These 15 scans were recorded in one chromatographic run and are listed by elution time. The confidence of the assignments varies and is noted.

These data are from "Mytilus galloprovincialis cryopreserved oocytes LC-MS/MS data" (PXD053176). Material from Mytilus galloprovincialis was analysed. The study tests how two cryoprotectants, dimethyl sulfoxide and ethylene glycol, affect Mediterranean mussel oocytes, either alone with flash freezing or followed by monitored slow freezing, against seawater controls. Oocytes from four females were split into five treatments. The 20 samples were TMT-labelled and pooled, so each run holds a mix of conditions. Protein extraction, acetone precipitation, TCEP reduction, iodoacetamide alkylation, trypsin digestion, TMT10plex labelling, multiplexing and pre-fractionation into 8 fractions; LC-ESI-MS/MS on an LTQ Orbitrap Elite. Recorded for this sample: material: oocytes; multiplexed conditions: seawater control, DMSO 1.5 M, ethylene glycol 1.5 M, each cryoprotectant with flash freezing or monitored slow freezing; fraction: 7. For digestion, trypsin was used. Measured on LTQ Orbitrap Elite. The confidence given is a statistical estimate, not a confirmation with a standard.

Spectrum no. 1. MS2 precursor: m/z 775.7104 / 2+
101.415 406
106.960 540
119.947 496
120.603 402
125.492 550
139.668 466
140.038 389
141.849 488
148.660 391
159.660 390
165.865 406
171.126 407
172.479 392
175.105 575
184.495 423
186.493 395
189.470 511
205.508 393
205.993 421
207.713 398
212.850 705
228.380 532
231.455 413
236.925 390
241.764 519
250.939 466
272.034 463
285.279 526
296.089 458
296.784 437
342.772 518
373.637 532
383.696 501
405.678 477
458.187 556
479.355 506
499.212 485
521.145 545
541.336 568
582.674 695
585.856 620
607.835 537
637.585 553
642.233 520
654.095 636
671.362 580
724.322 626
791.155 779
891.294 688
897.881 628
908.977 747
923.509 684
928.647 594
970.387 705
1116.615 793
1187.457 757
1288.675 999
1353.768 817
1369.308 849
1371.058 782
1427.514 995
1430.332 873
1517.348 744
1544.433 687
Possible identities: no confident match
Measured neutral mass: 1549.406 Da

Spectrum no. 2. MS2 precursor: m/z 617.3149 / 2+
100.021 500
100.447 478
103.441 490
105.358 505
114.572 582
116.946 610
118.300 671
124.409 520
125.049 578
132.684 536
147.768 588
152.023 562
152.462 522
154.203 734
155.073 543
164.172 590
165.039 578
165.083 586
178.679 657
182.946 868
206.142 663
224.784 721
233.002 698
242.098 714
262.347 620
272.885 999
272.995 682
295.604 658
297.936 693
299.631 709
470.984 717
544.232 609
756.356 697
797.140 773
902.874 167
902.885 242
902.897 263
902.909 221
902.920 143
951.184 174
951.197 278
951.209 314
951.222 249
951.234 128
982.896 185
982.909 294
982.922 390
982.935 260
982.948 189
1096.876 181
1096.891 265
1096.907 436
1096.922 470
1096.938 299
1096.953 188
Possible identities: unknown
Measured neutral mass: 1232.615 Da

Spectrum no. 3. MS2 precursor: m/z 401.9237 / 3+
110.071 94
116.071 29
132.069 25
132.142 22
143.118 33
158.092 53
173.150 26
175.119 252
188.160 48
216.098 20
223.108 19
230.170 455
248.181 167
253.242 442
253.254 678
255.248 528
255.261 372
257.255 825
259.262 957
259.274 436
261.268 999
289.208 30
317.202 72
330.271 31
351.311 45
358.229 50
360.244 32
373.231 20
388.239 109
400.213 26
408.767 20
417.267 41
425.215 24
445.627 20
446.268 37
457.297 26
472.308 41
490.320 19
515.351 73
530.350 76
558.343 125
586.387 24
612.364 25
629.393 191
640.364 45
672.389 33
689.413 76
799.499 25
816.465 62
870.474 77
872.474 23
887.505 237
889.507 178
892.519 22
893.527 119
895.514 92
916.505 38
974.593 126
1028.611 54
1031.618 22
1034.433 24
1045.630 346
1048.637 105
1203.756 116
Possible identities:
* (+229.16)-SAGINK(+229.16)R | 75%
Measured neutral mass: 1202.749 Da
Identified fragments: {"y1-NH3": 158.092, "y1": 175.119, "tag ion": 230.170, "a1": 289.208, "b1": 317.202, "a2": 360.244, "b2": 388.239, "y5²⁺": 408.767, "a3": 417.267, "y2-NH3": 515.351, "a4": 530.350, "b4": 558.343, "y3-NH3": 629.393, "b5": 672.389, "y5-NH3": 799.499, "parent": 1203.756}

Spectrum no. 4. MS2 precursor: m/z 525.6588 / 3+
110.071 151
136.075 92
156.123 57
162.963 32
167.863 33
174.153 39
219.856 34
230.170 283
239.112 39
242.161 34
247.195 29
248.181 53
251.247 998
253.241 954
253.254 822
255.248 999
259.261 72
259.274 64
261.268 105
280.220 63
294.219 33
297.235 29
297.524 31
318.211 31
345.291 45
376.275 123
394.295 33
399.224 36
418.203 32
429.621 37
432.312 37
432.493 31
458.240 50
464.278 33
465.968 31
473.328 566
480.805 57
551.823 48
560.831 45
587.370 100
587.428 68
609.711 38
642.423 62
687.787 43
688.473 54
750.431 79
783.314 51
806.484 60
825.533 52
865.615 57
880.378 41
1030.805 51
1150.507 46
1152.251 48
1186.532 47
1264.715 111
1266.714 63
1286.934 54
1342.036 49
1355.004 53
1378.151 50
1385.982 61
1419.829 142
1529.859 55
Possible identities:
* (+229.16)-K(+229.16)THYNPK(+229.16) | 90%
Mods: a TMT 6/10/11-plex tag on the N-terminus, a TMT 6/10/11-plex tag on K1 and a TMT 6/10/11-plex tag on K7
Explained intensity: 21%
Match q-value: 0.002
Organism: Mytilus galloprovincialis
Measured neutral mass: 1573.955 Da
Order not fixed by the main ion series: none
Identified fragments: {"immonium H": 110.071, "immonium Y": 136.075, "tag ion": 230.170, "b1²⁺": 294.219, "y1": 376.275, "y2": 473.328, "b5²⁺": 551.823, "y3": 587.370, "b1": 587.428, "b2": 688.473, "y4": 750.431, "b3": 825.533}

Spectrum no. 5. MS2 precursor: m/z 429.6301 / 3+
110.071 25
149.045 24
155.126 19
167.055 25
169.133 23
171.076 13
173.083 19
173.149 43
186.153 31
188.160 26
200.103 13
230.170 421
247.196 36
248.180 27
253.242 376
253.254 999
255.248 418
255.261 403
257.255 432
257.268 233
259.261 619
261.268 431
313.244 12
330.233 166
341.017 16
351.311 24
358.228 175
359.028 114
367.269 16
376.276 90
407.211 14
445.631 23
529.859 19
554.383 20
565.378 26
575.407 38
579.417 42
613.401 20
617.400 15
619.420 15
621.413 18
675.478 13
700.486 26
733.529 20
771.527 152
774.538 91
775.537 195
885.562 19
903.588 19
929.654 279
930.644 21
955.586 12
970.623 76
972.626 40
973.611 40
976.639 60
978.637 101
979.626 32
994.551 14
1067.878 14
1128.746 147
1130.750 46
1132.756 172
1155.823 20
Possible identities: no peptide assigned
Measured neutral mass: 1285.868 Da

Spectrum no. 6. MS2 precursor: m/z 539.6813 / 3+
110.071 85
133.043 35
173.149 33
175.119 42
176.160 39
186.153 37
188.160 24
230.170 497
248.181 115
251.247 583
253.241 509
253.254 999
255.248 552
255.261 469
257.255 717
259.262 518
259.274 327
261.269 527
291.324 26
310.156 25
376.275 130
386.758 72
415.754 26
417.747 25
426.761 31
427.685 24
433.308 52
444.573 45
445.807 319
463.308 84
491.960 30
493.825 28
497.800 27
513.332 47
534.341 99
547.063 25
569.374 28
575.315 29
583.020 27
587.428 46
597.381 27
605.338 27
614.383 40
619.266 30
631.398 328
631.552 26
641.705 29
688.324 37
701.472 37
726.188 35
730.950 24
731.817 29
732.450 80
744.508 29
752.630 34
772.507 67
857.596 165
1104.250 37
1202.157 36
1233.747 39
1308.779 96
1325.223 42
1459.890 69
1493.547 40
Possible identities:
* (+229.16)-K(+229.16)QGITPASK(+229.16) | 90%
Mods: a TMT 6/10/11-plex tag on the N-terminus, a TMT 6/10/11-plex tag on K1 and a TMT 6/10/11-plex tag on K9
Explained intensity: 17%
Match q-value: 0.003
Organism: Mytilus galloprovincialis
Measured neutral mass: 1616.022 Da
Order not fixed by the main ion series: Q2-G3
Identified fragments: {"tag ion": 230.170, "y1": 376.275, "b3²⁺": 386.758, "y2": 463.308, "b5²⁺": 493.825, "y3": 534.341, "b1": 587.428, "y4": 631.398, "y5": 732.450, "a3": 744.508, "b3": 772.507}

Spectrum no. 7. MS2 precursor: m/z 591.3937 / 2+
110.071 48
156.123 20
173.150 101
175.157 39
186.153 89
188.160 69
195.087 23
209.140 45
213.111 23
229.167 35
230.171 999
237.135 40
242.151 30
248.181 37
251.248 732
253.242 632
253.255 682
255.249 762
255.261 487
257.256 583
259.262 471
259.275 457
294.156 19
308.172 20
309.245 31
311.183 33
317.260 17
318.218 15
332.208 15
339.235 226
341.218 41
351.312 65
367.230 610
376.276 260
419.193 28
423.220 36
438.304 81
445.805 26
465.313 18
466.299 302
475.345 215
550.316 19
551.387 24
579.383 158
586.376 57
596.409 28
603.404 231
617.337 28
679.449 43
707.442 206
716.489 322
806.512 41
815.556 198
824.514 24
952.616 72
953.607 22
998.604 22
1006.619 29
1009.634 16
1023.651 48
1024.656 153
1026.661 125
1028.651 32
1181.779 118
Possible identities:
* (+229.16)-HVLGIGK(+229.16) | 50%
Measured neutral mass: 1180.773 Da
Identified fragments: {"immonium H": 110.071, "tag ion": 230.171, "a1": 339.235, "int. LGIG": 341.218, "b1": 367.230, "y1": 376.276, "a2": 438.304, "b2": 466.299, "a3": 551.387, "b3": 579.383, "y4-NH3": 586.376, "y4": 603.404, "y5": 716.489, "b6": 806.512, "y6": 815.556, "parent": 1181.779}

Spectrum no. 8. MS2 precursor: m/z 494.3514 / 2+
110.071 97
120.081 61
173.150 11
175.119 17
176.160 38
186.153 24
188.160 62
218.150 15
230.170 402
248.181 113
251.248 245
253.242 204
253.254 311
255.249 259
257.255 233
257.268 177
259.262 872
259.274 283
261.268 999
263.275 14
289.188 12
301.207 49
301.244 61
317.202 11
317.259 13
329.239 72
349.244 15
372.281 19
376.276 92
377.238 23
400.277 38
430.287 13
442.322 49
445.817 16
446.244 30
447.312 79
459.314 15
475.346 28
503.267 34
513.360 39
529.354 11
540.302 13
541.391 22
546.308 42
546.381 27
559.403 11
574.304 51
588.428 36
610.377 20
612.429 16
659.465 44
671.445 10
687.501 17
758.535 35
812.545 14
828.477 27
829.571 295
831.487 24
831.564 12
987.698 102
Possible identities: no peptide assigned
Measured neutral mass: 986.688 Da

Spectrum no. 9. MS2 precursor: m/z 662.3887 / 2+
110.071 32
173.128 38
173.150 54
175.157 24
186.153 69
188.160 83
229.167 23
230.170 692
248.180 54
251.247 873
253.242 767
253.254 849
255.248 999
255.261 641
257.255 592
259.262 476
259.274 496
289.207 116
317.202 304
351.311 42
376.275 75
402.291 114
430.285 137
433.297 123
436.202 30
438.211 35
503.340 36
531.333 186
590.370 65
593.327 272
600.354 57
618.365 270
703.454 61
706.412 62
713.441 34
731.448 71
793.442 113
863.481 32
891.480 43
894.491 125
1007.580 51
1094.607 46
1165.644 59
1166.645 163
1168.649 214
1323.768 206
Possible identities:
* (+229.16)-SLTC(+57.02)VTGK(+229.16) | 65%
Measured neutral mass: 1322.763 Da
Identified fragments: {"tag ion": 230.170, "a1": 289.207, "b1": 317.202, "y1": 376.275, "a2": 402.291, "b2": 430.285, "y2": 433.297, "a3": 503.340, "b3": 531.333, "y5": 793.442, "a6": 863.481, "b6": 891.480, "y6": 894.491, "y7": 1007.580, "parent": 1323.768}

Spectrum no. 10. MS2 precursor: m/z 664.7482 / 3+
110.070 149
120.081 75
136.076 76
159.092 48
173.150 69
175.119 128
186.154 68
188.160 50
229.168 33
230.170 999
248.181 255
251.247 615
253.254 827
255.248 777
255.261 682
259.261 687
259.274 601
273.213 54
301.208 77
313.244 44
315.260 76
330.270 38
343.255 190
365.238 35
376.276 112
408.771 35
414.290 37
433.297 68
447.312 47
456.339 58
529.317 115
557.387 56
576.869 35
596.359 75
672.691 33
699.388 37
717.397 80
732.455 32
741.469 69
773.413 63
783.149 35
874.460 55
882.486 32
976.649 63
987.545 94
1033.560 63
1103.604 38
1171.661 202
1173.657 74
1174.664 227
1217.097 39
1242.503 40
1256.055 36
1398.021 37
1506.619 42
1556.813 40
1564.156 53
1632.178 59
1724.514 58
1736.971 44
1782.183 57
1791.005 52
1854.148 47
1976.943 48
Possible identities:
* (+229.16)-ALDTSISVSVGK(+229.16)K(+229.16) | 75%
Measured neutral mass: 1991.223 Da
Identified fragments: {"tag ion": 230.170, "a1": 273.213, "b1": 301.208, "y1": 376.276, "b2": 414.290, "b3": 529.317, "b5-H2O": 699.388, "b5": 717.397, "y10²⁺": 732.455, "y5": 976.649, "b9": 1103.604}

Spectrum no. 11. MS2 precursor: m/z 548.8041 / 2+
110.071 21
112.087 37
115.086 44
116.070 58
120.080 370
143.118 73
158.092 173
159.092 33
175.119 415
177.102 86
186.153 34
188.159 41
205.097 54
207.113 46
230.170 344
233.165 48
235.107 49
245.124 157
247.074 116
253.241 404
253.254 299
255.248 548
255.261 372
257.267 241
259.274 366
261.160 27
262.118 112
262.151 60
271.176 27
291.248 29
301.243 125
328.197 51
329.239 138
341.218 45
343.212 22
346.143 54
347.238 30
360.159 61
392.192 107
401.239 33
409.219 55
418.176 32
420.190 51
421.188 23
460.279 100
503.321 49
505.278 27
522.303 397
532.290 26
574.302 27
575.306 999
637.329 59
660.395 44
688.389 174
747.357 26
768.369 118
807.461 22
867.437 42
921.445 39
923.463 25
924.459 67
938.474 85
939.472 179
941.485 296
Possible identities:
* (+229.16)-VMDIFSR | 95%
Mods: a TMT 6/10/11-plex tag on the N-terminus
Explained intensity: 51%
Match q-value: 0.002
Organism: Mytilus galloprovincialis
Measured neutral mass: 1095.594 Da
Order not fixed by the main ion series: none
Identified fragments: {"immonium R-NH3": 112.087, "immonium F": 120.080, "y1-NH3": 158.092, "y1": 175.119, "int. FS-CO": 207.113, "tag ion": 230.170, "int. IF-CO": 233.165, "int. FS": 235.107, "y2-NH3": 245.124, "int. MD": 247.074, "int. IF": 261.160, "y2": 262.151, "a1": 301.243, "b1": 329.239, "int. MDI": 360.159, "y3-NH3": 392.192, "y3": 409.219, "b2": 460.279, "y4-NH3": 505.278, "y4": 522.303, "b3": 575.306, "y5": 637.329, "a4": 660.395, "b4": 688.389, "y6": 768.369}

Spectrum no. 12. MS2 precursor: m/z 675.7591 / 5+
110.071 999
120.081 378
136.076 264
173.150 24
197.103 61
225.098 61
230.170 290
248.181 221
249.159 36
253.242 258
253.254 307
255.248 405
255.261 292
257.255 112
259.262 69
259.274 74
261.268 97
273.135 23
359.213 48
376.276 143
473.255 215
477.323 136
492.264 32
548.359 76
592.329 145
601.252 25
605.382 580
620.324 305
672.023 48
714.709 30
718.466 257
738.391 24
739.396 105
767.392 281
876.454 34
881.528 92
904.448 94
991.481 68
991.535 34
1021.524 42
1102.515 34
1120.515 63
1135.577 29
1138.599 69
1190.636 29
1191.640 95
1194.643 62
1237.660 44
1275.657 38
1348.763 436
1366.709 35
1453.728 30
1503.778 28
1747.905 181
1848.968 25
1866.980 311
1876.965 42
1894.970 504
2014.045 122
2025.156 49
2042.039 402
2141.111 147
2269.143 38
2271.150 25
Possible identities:
* (+229.16)-ESGPTFVGDEWSEPK(+229.16)LM(+15.99)EYLGATK(+229.16) | 85%
Mods: a TMT 6/10/11-plex tag on the N-terminus, a TMT 6/10/11-plex tag on K15, oxidation on M17 and a TMT 6/10/11-plex tag on K24
Explained intensity: 24%
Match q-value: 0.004
Measured neutral mass: 3373.759 Da
Order not fixed by the main ion series: S2-E18
Identified fragments: {"immonium F": 120.081, "immonium Y": 136.076, "tag ion": 230.170, "b1": 359.213, "y1": 376.276, "y2": 477.323, "y3": 548.359, "y4": 605.382, "y5": 718.466, "y6": 881.528}

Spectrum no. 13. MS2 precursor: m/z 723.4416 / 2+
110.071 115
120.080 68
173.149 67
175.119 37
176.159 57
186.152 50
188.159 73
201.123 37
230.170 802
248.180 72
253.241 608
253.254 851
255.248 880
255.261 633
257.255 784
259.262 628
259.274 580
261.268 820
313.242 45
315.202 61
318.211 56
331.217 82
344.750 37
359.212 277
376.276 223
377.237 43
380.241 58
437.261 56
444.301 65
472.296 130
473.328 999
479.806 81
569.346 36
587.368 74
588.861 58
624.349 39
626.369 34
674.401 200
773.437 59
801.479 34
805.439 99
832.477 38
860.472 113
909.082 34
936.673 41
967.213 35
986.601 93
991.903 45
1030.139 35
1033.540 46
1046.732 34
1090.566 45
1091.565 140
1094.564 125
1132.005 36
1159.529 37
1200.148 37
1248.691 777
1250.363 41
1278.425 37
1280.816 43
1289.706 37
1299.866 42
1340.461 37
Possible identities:
* (+229.16)-ELPGFSIPK(+229.16) | 90%
Mods: a TMT 6/10/11-plex tag on the N-terminus and a TMT 6/10/11-plex tag on K9
Explained intensity: 24%
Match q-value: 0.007
Measured neutral mass: 1444.869 Da
Order not fixed by the main ion series: none
Identified fragments: {"immonium F": 120.080, "tag ion": 230.170, "a1": 331.217, "b1": 359.212, "y1": 376.276, "a2": 444.301, "b2": 472.296, "y2": 473.328, "b3": 569.346, "b4": 626.369, "b5": 773.437, "a6": 832.477, "b6": 860.472}
Another precursor seems to contribute: (+229.16)-GK(+229.16)DNLFDLMSNPK(+229.16), charge 3, m/z 722.74; its peaks: y3 587.368, y4 674.401, y5 805.439, b5 986.601, b7 1248.691

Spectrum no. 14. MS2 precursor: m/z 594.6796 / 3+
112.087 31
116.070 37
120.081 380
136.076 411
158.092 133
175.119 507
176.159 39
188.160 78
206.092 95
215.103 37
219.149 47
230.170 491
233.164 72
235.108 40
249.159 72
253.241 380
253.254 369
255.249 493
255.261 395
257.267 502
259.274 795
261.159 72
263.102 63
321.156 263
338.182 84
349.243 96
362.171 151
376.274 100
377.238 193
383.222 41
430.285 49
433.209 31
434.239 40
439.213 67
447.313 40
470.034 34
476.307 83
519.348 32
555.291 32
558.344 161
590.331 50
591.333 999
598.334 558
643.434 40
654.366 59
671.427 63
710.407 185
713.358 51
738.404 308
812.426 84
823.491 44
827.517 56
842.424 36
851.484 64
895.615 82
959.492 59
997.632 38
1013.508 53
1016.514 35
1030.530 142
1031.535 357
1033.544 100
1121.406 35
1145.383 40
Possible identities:
* (+229.16)-SLQLVGLGMYDK(+229.16) | 70%
Measured neutral mass: 1781.017 Da
Identified fragments: {"immonium Y": 136.076, "tag ion": 230.170, "y1": 376.274, "b2": 430.285, "b3": 558.344, "a4": 643.434, "y3": 654.366, "b4": 671.427, "b6": 827.517, "y5": 842.424}
Another precursor seems to contribute: (+229.16)-FVDFLYR, charge 2, m/z 594.83; its peaks: y1 175.119, y2 338.182, b2 476.307, b3 591.333, y4 598.334, y5 713.358, b4 738.404, y6 812.426, b5 851.484

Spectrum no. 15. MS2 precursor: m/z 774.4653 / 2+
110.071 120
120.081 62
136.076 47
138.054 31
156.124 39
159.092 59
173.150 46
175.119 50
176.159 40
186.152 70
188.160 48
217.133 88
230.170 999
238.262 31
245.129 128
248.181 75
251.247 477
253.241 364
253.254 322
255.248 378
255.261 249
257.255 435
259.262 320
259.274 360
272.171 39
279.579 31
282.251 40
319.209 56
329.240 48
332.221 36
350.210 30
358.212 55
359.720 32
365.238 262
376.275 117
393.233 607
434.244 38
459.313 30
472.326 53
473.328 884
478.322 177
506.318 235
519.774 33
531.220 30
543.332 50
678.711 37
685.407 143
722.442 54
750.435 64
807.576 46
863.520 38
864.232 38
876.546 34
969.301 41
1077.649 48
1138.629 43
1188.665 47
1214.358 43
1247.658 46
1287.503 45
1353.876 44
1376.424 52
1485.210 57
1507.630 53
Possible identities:
* (+229.16)-YIPFLPDPK(+229.16) | 75%
Measured neutral mass: 1546.916 Da
Identified fragments: {"immonium F": 120.081, "immonium Y": 136.076, "tag ion": 230.170, "int. IPF": 358.212, "a1": 365.238, "y1": 376.275, "b1": 393.233, "y2": 473.328, "a2": 478.322, "b2": 506.318, "y4": 685.407, "a4": 722.442, "b4": 750.435, "b5": 863.520}